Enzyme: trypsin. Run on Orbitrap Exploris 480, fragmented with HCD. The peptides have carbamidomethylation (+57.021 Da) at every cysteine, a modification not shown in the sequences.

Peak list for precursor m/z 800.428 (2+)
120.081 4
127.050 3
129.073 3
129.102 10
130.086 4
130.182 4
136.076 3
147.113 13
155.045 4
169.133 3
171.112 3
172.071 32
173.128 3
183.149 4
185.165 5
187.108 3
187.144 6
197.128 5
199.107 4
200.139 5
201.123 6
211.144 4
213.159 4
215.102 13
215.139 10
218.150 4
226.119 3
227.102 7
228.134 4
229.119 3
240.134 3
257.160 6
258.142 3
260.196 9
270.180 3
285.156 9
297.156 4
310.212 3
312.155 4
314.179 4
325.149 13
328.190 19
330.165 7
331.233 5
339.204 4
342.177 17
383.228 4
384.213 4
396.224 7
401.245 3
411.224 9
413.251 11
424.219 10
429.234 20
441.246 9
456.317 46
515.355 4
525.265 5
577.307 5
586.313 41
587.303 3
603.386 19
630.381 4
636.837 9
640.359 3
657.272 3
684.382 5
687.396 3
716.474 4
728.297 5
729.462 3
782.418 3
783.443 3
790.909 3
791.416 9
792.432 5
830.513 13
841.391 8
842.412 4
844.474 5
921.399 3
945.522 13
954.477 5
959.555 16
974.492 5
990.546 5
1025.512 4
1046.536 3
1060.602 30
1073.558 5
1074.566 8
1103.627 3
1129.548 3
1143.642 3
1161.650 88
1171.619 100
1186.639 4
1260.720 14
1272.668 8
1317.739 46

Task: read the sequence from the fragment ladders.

At charge 2+, a precursor m/z of 800.428 gives a neutral mass of 1598.841 Da.

y ladder, read from the C-terminal end, beginning with water plus a proton (19.018):
y1 147.113: +128.095 = K
y2 218.150: +71.037 = A
y3 331.233: +113.083 = L/I
y5 515.355: +184.122 = maybe A + L/I; order not shown
y6 630.381: +115.026 = D
y8 844.474: +214.093 = maybe D + V; order not shown
y9 945.522: +101.048 = T
y10 1074.566: +129.044 = E
y11 1171.619: +97.053 = P
y12 1272.668: +101.049 = T
Mass difference, last y ion to MH+: 327.18 = an open gap

The b ions, taken from the N-terminus, build up from a proton (1.007):
b2 215.102: +214.095 = maybe D + V; order not shown
b3 328.190: +113.088 = L/I
b4 429.234: +101.044 = T

Reading, N- to C-terminus: (214.095 Da)LTPET(214.093 Da)D(184.122 Da)LAK (unresolved stretches are given as masses). L = Leu or Ile.

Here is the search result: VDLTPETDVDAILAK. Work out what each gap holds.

214.095 Da is VD, whose residues add up to 214.095.
214.093 Da is DV, whose residues add up to 214.095.
184.122 Da is AI, whose residues add up to 184.121.
Calculated mass 1598.840 Da; observed 1598.841 Da.

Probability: 0.99
Peak labels: 129.10 is y1-H2O, 130.09 is y1-NH3, 147.11 is y1, 187.11 is a2, 200.14 is y2-H2O, 201.12 is y2-NH3, 215.10 is b2, 218.15 is y2, 312.16 is int(DLT-H2O), 328.19 is b3, 330.17 is int(DLT), 331.23 is y3, 411.22 is b4-H2O, 429.23 is b4, 515.36 is y5, 577.31 is y11-H2O^2, 586.31 is y11^2, 630.38 is y6, 636.84 is y12^2, 657.27 is int(PETDVD), 791.42 is precursor-H2O^2, 844.47 is y8, 945.52 is y9, 1074.57 is y10, 1171.62 is y11, 1272.67 is y12